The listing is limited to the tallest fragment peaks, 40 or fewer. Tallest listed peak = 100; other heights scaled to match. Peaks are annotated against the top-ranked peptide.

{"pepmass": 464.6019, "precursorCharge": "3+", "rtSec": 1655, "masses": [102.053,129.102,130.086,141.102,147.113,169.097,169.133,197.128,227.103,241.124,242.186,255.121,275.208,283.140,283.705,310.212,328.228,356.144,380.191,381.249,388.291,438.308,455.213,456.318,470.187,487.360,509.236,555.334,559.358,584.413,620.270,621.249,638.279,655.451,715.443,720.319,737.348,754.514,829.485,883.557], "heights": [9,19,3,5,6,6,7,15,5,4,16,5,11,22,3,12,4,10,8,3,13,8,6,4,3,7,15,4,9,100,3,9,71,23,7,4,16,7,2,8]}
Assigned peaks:
* 584.413 = y5
* 638.279 = b6
* 655.451 = y6
* 283.140 = b3
* 129.102 = y1-H2O
* 737.348 = b7
* 242.186 = int LK
* 509.236 = b5
* 197.128 = int PV
* 388.291 = y3
* 310.212 = int PVL
* 275.208 = y2
* 356.144 = int PEE
* 621.249 = b6-NH3
* 380.191 = b4
* 438.308 = int PVLK
* 883.557 = y8
* 487.360 = y4
* 169.133 = int PV-CO
* 754.514 = y7
* 169.097 = b2
* 147.113 = y1
* 455.213 = int PEEV
* 141.102 = a2
* 227.103 = int PE
* 328.228 = y6++
* 555.334 = y10++
* 720.319 = b7-NH3
* 470.187 = int NPEE
* 620.270 = b6-H2O
* 381.249 = int APVL
* 130.086 = y1-NH3
Interpretation: PANPEEVAPVLKK
Conf.: almost certain
PTMs: none | Formula: C63H106N16O19 | Theoretical neutral mass: 1390.7820 Da | Backbone bonds with an ion: 11 of 12 | From protein: hydroxyacylglutathione hydrolase (SMACR_02597, A0A8S9A722) | Taxon: Sordaria macrospora | Precursor neutral mass: 1390.784 Da

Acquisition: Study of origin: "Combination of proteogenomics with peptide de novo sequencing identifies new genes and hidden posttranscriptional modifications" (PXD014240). In terms of species, the sample is from Sordaria macrospora. Proteogenomics study refining the genome annotation of the model fungus Sordaria macrospora by combining database searches, six-frame translation and de novo peptide sequencing. Wild-type mycelium was grown in different media (BMM, CM, SWG) and for different times (2 to 7 days) to cover developmental and physiological states, including detection of A-to-I RNA editing events. Experimental condition: strain: R19027 (wild type); genotype: wild type; genome: PRJNA391581; material: mycelium; time: 7 days; medium: BMM liquid medium; method: trypsin digestion, pH 8. The sample was digested using trypsin.